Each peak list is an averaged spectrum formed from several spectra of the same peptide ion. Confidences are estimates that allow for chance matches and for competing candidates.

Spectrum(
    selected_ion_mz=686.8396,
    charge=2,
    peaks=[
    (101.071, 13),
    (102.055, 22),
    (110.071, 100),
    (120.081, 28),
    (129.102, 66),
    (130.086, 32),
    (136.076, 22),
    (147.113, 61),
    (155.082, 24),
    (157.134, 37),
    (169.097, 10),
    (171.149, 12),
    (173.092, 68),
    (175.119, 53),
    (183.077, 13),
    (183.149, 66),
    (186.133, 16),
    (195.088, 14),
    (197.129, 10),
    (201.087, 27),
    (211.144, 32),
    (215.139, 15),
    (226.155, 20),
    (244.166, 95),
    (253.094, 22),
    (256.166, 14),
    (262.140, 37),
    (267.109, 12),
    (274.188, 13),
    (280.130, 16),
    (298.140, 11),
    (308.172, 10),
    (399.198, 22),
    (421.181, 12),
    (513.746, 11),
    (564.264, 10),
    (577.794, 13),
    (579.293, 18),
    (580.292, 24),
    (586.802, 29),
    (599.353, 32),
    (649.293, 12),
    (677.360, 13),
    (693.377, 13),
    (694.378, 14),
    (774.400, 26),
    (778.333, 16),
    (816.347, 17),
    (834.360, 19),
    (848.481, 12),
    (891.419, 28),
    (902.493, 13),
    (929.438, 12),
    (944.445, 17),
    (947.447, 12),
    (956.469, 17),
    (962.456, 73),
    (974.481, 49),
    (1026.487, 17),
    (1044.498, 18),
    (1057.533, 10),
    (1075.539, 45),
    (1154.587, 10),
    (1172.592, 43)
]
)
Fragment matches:
  147.113 y1 +K
  262.140 y2 +D
  399.198 y3 +H
  649.293 y5 +LD[Cation:Na]
  778.333 y6 +E
  891.419 y7 +I
  962.456 y8 +A
  1075.539 y9 +L
  1172.592 y10 +P
  586.802 y10^2+
  201.087 b2 +EA
  298.140 b3 +P
  974.481 b9
  129.102 y1-18
  130.086 y1-17
  944.445 y8-18
  1057.533 y9-18
  1154.587 y10-18
  577.794 y10-18^2+
  183.077 b2-18
  280.130 b3-18
  956.469 b9-18
  102.055 a1
  173.092 a2
  169.097 int(AP)
  183.149 int(PL-28)
  211.144 int(PL)
  253.094 int(HD)
  110.071 H immonium
Assignment: EAPLAIELDHDK with a sodium ion in place of a proton (+21.982 Da); the site is not settled
Match probability: 99%
Could also be: none found
Protein match: Large ribosomal subunit protein bL25 (rplY, P68919)

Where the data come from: Sample organism: Escherichia coli. The data were collected using HCD fragmentation.